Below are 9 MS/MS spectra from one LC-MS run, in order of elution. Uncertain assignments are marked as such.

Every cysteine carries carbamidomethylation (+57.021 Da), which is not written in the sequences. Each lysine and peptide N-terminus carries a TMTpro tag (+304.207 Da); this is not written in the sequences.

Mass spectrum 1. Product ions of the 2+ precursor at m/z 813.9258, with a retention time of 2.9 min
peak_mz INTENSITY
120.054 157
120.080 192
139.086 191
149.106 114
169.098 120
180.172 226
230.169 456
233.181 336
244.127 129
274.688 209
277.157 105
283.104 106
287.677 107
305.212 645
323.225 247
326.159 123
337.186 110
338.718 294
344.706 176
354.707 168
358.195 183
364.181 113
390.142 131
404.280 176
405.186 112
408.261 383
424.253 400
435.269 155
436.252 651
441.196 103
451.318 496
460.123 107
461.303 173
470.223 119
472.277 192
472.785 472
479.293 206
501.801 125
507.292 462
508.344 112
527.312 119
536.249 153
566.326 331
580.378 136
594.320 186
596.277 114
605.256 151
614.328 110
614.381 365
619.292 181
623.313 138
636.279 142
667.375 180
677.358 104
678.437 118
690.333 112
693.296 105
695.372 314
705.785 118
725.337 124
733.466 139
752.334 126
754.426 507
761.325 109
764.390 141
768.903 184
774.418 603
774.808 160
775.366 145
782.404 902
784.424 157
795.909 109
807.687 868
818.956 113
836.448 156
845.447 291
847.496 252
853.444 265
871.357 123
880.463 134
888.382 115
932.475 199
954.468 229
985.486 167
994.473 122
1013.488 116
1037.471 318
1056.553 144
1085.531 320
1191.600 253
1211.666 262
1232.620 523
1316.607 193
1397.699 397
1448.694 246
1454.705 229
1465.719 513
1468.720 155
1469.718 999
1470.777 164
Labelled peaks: y1 451.318 | y2 614.381 | y3 774.418 | y4 845.447 | y5 932.475 | y8 1191.600 | b1 436.252 | b2 507.292 | b3 594.320 | b4 695.372 | b5 782.404 | b6 853.444 | b7 1013.488 | b4-H2O 677.358 | b5-H2O 764.390 | a1 408.261 | a2 479.293 | a3 566.326 | a4 667.375 | tag ion 305.212
Putative IDs: {"MASTSACYK": "99%"}
Molecular formula: C57[13C]14H117N13[15N]4O21S2; Bonds covered: 8 of 8; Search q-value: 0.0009; Cleavage: one end was not made by the enzyme

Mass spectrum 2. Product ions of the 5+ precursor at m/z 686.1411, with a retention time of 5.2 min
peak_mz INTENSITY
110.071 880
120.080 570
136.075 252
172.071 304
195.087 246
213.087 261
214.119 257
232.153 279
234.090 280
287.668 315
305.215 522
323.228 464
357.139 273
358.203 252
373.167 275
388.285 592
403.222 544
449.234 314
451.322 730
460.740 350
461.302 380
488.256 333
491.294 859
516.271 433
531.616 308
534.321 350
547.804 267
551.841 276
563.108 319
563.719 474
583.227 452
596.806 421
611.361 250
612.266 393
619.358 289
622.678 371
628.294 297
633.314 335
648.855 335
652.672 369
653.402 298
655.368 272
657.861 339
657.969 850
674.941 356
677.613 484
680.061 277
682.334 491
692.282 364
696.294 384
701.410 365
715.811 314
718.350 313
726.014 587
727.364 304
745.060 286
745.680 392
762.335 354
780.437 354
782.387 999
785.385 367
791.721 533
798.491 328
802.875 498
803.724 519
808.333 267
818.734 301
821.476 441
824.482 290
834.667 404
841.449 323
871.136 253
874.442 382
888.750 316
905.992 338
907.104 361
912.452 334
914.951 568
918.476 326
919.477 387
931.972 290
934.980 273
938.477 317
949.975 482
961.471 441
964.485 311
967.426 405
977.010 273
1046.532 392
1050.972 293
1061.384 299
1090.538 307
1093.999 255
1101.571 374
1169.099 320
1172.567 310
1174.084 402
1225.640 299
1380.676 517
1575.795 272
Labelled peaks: y1 451.322 | y6^2+ 547.804 | y11^2+ 841.449 | y12^2+ 914.951 | y13^2+ 964.485 | y17^3+ 803.724 | b1 491.294 | b2 619.358 | b5 918.476 | precursor-H2O^5+ 682.334 | Imm-H 110.071 | Imm-F 120.080 | Imm-Y 136.075 | tag ion 305.215 | b5 13C 919.477
Putative IDs: {"WQQGNVFSCSVM[Oxidation]HEALHNHYTQK as its M+1 isotope": "50%"}

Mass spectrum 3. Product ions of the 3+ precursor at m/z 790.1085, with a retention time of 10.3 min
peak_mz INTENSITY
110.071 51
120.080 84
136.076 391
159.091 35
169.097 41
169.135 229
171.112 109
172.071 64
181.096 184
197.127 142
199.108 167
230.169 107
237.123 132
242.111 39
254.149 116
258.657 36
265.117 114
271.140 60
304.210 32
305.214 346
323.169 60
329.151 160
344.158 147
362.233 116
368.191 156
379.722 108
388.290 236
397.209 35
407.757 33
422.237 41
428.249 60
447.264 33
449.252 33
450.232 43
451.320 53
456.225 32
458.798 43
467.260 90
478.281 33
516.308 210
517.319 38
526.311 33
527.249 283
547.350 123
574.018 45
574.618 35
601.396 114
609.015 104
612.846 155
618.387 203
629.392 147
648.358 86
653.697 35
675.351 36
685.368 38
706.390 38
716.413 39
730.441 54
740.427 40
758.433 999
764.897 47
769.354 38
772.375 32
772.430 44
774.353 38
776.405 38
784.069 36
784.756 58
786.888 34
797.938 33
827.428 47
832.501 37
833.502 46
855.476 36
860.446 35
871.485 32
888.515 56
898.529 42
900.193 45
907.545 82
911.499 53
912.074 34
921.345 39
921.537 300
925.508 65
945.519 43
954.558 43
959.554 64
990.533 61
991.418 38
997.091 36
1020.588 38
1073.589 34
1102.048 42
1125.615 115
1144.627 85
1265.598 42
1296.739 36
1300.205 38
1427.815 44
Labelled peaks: y2 329.151 | y4 527.249 | y5 959.554 | y6 1073.589 | y7 1144.627 | b1 362.233 | b3 516.308 | b4 629.392 | b5 758.433 | b6 855.476 | b7 954.558 | b9 1125.615 | b13^2+ 921.537 | b15^2+ 1020.588 | b5-H2O 740.427 | a4 601.396 | a5 730.441 | internal-PVG 254.149 | internal-VGN 271.140 | internal-PVGN 368.191 | internal-PGLE 397.209 | internal-PVGNV 467.260 | internal-ANK 618.387 | Imm-F 120.080 | Imm-Y 136.076 | tag ion 305.214
Putative IDs: {"GPGLEPVGNVANKPTYF": "99%"}
Molecular formula: C97[13C]14H172N22[15N]4O30; Bonds covered: 12 of 16; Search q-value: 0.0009; Cleavage: one end was not made by the enzyme

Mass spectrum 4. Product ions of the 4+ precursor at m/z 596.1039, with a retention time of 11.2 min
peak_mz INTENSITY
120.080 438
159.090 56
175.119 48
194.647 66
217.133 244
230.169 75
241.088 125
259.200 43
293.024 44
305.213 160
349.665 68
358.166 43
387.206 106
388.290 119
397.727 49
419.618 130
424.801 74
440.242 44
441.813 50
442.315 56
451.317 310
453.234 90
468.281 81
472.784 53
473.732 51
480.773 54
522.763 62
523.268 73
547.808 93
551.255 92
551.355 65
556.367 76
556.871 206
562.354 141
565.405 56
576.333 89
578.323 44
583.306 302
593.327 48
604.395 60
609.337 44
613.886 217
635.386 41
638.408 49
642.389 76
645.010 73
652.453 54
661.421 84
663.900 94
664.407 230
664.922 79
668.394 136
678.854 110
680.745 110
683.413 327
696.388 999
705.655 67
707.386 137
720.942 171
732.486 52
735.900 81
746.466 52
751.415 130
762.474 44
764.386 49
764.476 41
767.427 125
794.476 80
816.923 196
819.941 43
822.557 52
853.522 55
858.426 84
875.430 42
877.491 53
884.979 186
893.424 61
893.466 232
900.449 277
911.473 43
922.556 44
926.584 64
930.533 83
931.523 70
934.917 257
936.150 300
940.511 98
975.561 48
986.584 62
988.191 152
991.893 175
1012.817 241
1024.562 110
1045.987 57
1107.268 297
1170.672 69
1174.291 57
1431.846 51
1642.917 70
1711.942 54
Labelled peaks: y1 451.317 | y2^2+ 442.315 | y4^2+ 556.367 | y5^2+ 613.886 | y6^2+ 664.407 | y7^2+ 720.942 | y8^2+ 794.476 | b1 468.281 | b2 583.306 | b3 696.388 | b5 940.511 | a3 668.394 | internal-EVK 661.421 | Imm-F 120.080 | tag ion 305.213 | y4^2+ 13C 556.871
Putative IDs: {"YDLPFITDEVKK as its M+1 isotope": "99%"}
Molecular formula: C93[13C]21H181N17[15N]6O30; Bonds covered: 10 of 11; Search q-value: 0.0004

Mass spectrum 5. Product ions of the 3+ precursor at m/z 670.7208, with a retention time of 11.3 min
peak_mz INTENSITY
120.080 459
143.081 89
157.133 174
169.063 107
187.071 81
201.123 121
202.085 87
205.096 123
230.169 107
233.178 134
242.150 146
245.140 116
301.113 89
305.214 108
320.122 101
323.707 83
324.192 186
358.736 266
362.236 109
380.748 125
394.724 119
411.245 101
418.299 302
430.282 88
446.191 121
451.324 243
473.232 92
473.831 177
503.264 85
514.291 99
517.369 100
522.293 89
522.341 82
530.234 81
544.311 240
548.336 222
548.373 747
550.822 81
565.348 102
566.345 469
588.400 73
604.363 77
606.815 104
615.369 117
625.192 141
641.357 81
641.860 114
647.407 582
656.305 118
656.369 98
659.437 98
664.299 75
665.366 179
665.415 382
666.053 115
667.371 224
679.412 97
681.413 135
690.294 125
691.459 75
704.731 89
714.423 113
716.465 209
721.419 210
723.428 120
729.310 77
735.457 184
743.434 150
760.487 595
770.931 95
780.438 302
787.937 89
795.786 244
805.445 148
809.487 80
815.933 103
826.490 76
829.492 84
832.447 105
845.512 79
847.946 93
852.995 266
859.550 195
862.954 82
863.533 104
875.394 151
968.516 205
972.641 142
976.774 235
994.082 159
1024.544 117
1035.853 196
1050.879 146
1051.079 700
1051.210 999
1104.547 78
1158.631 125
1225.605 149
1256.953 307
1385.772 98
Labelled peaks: y1 451.324 | y2 548.373 | b1 418.299 | b2 517.369 | b3 588.400 | b4 659.437 | b5 716.465 | b6 863.533 | y13-H2O^2+ 787.937 | Imm-F 120.080 | tag ion 305.214
Putative IDs: {"LVAAGFDALQGDPK": "85%"}
Molecular formula: C79[13C]14H150N18[15N]4O26; Bonds covered: 8 of 13; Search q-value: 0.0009; Cleavage: one end was not made by the enzyme

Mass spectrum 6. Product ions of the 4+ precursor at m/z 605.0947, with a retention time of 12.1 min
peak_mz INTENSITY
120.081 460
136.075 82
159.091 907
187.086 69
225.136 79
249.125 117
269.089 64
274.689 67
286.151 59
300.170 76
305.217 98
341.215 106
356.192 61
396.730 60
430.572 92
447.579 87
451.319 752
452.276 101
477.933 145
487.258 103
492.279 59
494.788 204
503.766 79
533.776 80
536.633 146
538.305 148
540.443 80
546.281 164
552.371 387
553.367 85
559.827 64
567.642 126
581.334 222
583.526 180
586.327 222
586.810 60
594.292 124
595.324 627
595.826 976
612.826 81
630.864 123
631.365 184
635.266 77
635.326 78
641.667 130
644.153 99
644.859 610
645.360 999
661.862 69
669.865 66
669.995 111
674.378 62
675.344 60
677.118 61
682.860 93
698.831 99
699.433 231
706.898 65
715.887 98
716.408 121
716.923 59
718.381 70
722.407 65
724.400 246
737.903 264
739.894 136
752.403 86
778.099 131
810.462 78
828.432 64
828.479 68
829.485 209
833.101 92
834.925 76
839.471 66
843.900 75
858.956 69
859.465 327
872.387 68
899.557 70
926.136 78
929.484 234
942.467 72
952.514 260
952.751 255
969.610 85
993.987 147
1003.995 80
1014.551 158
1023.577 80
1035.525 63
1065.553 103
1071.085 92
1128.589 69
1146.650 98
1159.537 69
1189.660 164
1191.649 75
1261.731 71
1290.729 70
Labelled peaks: y1 451.319 | y2 552.371 | y3 699.433 | y4 828.479 | b6^2+ 494.788 | b7^2+ 538.305 | b8 1189.660 | b8^2+ 595.324 | b9^2+ 644.859 | b10^2+ 737.903 | b12^2+ 858.956 | y3-H2O^2+ 341.215 | y4-H2O 810.462 | y8-H2O^2+ 661.862 | b8-H2O^2+ 586.327 | b8-NH3^2+ 586.810 | Imm-F 120.081 | Imm-W 159.091 | b8^2+ 13C 595.826 | b9^2+ 13C 645.360 | y4 13C 829.485
Putative IDs: {"RIEGLDSNVWIEFTK as its M+2 isotope": "99%"}
Molecular formula: C98[13C]14H177N23[15N]4O31; Bonds covered: 9 of 14; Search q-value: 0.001

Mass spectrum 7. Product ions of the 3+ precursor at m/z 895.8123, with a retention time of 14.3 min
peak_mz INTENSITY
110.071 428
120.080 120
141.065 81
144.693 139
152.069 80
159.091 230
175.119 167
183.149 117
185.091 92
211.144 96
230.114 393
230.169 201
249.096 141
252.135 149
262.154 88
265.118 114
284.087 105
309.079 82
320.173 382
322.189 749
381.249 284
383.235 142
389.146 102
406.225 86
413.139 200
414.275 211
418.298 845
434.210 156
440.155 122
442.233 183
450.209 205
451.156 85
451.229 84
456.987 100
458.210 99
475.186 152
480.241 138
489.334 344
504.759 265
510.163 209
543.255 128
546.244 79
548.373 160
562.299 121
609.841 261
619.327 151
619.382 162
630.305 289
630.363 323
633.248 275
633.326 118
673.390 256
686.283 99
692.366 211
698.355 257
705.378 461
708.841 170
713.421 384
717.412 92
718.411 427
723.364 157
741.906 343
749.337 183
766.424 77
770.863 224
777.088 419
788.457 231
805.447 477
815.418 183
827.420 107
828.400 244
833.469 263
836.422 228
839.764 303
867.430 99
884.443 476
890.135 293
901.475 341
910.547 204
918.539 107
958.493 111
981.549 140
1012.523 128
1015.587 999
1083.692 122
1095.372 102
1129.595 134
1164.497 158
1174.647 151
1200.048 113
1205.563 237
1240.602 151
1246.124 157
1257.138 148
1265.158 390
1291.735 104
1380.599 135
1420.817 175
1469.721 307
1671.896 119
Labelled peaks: y1 175.119 | y2 322.189 | y3 451.229 | y6 692.366 | y7 805.447 | y8 918.539 | y9 1015.587 | y11 1291.735 | y14 1671.896 | b1 418.298 | b2 489.334 | b4 718.411 | b6 901.475 | b9^2+ 633.326 | b13^2+ 884.443 | y3-NH3 434.210 | b5-NH3 815.418 | b11-NH3^2+ 770.863 | b12-NH3^2+ 827.420 | precursor-NH3^3+ 890.135 | internal-PILG 381.249 | internal-NDNS[Dehydrated] 413.139 | internal-HEYL 543.255 | Imm-H 110.071 | Imm-F 120.080
Putative IDs: {"IANDNS[Dehydrated]LNHEYLPILGLAEFR": "85%"}
Molecular formula: C116[13C]7H190N30[15N]2O35; Bonds covered: 14 of 20; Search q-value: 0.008

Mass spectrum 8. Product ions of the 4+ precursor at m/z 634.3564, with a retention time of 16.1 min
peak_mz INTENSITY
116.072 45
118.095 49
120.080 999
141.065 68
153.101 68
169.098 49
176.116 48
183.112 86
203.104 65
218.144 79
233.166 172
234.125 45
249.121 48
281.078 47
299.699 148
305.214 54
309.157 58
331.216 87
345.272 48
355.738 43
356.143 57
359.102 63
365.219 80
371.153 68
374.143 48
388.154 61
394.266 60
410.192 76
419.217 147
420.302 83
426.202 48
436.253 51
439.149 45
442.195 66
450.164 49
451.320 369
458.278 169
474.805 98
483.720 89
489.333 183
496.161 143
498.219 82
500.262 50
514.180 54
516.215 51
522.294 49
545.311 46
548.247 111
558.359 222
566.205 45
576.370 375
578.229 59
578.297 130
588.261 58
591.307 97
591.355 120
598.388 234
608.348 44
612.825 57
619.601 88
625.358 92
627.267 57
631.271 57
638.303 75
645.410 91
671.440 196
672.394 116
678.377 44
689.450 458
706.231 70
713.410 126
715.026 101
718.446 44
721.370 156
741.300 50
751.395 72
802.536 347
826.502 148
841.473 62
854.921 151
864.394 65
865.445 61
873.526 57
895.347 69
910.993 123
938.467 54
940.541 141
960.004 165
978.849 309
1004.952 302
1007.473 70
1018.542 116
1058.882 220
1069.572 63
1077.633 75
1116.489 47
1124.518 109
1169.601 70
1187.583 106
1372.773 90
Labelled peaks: y1 451.320 | y2 598.388 | y2^2+ 299.699 | y3 713.410 | y4 826.502 | y5 940.541 | y6 1069.572 | b2 489.333 | b3 576.370 | b4 689.450 | b5 802.536 | y7-NH3^2+ 591.307 | b3-H2O 558.359 | b4-H2O 671.440 | Imm-F 120.080 | tag ion 305.214
Putative IDs: {"ALSILFEVGTEENLDFK as its M+1 isotope": "99%"}
Molecular formula: C104[13C]14H187N21[15N]4O35; Bonds covered: 10 of 16; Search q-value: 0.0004

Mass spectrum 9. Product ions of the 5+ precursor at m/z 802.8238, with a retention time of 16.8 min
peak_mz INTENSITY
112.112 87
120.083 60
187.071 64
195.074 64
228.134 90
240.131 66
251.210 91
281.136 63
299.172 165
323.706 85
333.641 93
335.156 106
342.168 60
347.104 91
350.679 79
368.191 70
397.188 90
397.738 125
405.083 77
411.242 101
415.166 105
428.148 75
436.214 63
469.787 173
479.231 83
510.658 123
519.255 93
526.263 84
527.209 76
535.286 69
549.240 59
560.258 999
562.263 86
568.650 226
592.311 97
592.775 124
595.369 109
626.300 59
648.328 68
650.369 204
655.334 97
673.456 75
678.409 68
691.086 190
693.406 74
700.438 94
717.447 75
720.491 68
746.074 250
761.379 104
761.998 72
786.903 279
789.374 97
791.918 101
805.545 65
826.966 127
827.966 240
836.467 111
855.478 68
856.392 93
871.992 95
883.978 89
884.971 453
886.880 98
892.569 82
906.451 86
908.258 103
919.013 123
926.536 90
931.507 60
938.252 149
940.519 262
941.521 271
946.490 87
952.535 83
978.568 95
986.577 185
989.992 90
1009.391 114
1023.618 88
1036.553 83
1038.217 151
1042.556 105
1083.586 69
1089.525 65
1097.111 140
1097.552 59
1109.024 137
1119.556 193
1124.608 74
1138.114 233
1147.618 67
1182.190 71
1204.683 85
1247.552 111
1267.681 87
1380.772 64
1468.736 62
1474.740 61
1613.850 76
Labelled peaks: y4 560.258 | y10 1247.552 | y29^3+ 1097.552 | b4 717.447 | b12^2+ 826.966 | b13^2+ 883.978 | b14^2+ 940.519 | b21^2+ 1267.681 | b23^2+ 1380.772 | b14-H2O^2+ 931.507 | b19-H2O^2+ 1138.114
Putative IDs: {"TLPTLQELHLSDNLLGDAGLQLLCEGLLDPQCR as its M+3 isotope": "40%"}

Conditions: Sample organism: Homo sapiens. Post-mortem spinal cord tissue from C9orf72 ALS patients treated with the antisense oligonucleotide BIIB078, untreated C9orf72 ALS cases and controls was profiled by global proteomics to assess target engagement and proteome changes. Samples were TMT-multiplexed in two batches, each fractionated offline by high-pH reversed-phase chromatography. Recorded for this sample: run type: fraction series; material: spinal cord tissue; extract: high-pH reversed-phase peptide fraction; fraction: 05. Protein cleavage by trypsin. For these measurements the instrument was Orbitrap Astral and fragmentation was done by HCD.